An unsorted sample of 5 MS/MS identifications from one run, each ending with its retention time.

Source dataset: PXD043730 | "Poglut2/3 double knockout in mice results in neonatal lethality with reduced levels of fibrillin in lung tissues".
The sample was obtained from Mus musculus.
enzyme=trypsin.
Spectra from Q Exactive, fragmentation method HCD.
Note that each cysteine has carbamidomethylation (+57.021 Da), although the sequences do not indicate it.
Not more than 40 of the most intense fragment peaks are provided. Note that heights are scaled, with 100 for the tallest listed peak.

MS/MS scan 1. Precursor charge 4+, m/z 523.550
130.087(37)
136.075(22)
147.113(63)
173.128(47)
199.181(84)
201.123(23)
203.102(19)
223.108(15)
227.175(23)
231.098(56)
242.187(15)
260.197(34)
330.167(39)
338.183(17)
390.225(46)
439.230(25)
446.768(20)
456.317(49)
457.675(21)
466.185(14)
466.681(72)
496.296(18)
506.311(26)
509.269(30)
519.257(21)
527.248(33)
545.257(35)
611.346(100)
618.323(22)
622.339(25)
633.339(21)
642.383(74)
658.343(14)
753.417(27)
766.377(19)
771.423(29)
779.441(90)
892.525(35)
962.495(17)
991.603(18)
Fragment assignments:
y(1) +K: 147.11
y(2) +I: 260.20
y(4) +PV: 456.32
y(6) +GE: 642.38
y(7) +H: 779.44
y(7)++: 390.23
y(8) +I: 892.53
y(8)++: 446.77
y(9) +V: 991.60
y(9)++: 496.30
y(11)++ +TE: 611.35
y(17)+++: 622.34
b(2) +LI: 227.18
b(7): 771.42
y(1)-NH3: 130.09
y(2)-H2O: 242.19
b(7)-H2O: 753.42
a(2): 199.18
int. TV-CO: 173.13
int. TV: 201.12
int. ET-CO: 203.10
int. ET: 231.10
int. ETV: 330.17
Putative peptide: LIKEGETVTEVIHGEPVIK (0.99)
Recorded at 34.9 min

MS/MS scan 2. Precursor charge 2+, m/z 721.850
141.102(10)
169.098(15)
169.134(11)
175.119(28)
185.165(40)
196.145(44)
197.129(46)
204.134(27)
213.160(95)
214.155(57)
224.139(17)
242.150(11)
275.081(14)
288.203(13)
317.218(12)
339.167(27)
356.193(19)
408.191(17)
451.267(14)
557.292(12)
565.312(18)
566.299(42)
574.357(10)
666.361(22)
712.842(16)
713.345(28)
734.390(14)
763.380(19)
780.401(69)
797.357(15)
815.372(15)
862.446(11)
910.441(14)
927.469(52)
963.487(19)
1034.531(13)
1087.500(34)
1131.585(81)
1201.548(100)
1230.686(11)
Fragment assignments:
y(1) +R: 175.12
y(2) +L: 288.20
y(3) +Y: 451.27
y(4) +N: 565.31
y(5) +T: 666.36
y(6) +N: 780.40
y(7) +F: 927.47
y(8) +C: 1087.50
y(9) +N: 1201.55
b(2) +QI: 242.15
b(3) +N: 356.19
y(6)-NH3: 763.38
y(7)-NH3: 910.44
b(2)-H2O: 224.14
b(3)-NH3: 339.17
a(2): 214.16
prec-H2O++: 712.84
int. NC: 275.08
Putative peptide: QINCFNTNYLR (0.99)
Recorded at 34.4 min

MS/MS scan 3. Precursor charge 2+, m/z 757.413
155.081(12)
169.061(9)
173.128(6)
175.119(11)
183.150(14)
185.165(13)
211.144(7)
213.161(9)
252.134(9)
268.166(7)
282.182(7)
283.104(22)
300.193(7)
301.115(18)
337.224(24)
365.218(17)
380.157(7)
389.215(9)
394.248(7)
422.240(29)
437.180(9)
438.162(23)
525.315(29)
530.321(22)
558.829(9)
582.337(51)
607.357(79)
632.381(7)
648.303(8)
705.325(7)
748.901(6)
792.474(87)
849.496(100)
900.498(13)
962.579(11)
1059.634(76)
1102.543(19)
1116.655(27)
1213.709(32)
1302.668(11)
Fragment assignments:
y(1) +R: 175.12
y(5): 525.32
y(6) +G: 582.34
y(8) +PI: 792.47
y(9) +G: 849.50
y(10) +L: 962.58
y(11) +P: 1059.63
y(11)++: 530.32
y(12) +G: 1116.66
y(12)++: 558.83
y(13) +P: 1213.71
y(13)++: 607.36
b(3) +EGN: 301.12
b(2)-H2O: 169.06
b(3)-H2O: 283.10
b(4)-H2O: 380.16
b(5)-H2O: 437.18
b(5)-NH3: 438.16
b(7)-NH3: 648.30
b(8)-NH3: 705.33
prec-NH3++: 748.90
int. PG: 155.08
int. PL-CO: 183.15
int. PL: 211.14
int. PGP: 252.13
int. GPL: 268.17
int. PGPL: 365.22
int. PGPLG: 422.24
Putative peptide: EGNPGPLGPIGPPGVR (0.99)
Recorded at 36.6 min

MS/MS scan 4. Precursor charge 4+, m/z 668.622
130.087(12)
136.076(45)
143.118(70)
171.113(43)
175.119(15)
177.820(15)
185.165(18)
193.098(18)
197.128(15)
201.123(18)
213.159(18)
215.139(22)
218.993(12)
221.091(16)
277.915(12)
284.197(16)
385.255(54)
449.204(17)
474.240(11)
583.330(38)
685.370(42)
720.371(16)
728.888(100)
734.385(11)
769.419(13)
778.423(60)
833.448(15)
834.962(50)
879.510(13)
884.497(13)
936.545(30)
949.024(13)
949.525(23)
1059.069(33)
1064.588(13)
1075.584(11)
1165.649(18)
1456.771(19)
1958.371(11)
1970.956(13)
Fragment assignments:
y(1) +R: 175.12
y(3) +PL: 385.26
y(7): 879.51
y(8) +G: 936.55
y(9) +Q: 1064.59
y(10) +T: 1165.65
y(10)++: 583.33
y(12)++ +GF: 685.37
y(13) +S: 1456.77
y(13)++: 728.89
y(14)++ +V: 778.42
y(15)++ +L: 834.96
y(16)++ +V: 884.50
y(17)++ +E: 949.02
y(19)++ +GY: 1059.07
b(2) +GL: 171.11
b(3) +I: 284.20
y(13)-NH3++: 720.37
y(14)-H2O++: 769.42
a(2): 143.12
int. VL-CO: 185.17
int. GY-CO: 193.10
int. IT-H2O: 197.13
int. VL: 213.16
int. IT: 215.14
int. GY: 221.09
int. GYEV: 449.20
imm. Y: 136.08
y(17)++ isotope: 949.53
Putative peptide: GLITGIGYEVLVSGFTQGHQTKPLR (0.99)
Recorded at 52.3 min

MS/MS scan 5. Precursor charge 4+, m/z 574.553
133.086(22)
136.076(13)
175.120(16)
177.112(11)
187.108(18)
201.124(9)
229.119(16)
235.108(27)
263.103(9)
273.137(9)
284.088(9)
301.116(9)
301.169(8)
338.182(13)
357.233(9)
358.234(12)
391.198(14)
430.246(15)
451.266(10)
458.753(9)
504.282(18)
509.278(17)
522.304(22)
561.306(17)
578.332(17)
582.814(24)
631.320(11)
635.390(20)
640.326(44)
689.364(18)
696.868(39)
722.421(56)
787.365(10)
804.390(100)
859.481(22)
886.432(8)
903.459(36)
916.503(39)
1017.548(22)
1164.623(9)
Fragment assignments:
y(1) +R: 175.12
y(2) +Y: 338.18
y(3) +L: 451.27
y(4) +A: 522.30
y(5) +L: 635.39
y(6) +S: 722.42
y(7) +H: 859.48
y(7)++: 430.25
y(8) +G: 916.50
y(8)++: 458.75
y(9) +T: 1017.55
y(9)++: 509.28
y(10) +F: 1164.62
y(10)++: 582.81
y(11)++ +D: 640.33
y(12)++ +I: 696.87
b(3) +KFD: 391.20
b(4) +L: 504.28
b(5) +G: 561.31
b(6) +Q: 689.36
b(7) +D: 804.39
b(8) +V: 903.46
b(7)-NH3: 787.37
b(8)-NH3: 886.43
int. SL: 201.12
int. DL: 229.12
int. FD-CO: 235.11
int. FD: 263.10
int. GQD: 301.12
imm. Y: 136.08
Putative peptide: KFDLGQDVIDFTGHSLALYR (0.99)
Recorded at 54.2 min